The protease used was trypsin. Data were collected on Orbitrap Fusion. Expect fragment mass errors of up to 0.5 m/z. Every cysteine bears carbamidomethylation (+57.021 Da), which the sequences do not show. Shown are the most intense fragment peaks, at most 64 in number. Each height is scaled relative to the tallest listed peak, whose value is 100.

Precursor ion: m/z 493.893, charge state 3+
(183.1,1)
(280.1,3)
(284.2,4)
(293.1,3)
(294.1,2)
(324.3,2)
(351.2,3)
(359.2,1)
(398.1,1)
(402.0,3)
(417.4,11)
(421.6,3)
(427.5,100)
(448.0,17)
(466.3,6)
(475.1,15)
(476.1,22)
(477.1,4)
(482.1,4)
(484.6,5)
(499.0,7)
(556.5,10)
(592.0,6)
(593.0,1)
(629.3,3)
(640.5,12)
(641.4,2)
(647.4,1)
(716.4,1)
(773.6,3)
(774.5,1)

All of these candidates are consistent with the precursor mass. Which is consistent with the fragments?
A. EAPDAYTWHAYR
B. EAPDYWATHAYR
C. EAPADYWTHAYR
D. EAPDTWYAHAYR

C (EAPADYWTHAYR). b and y ion matches: 6 for A, 4 for B, 8 for C and 2 for D.

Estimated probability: 99%
Peak annotations: 499.0 = y7++, 556.5 = y8++, 592.0 = y9++, 640.5 = y10++, 427.5 = y10+++, 280.1 = b3-H2O, 351.2 = b4-H2O, 466.3 = b5-H2O, 417.4 = y6++ or b7++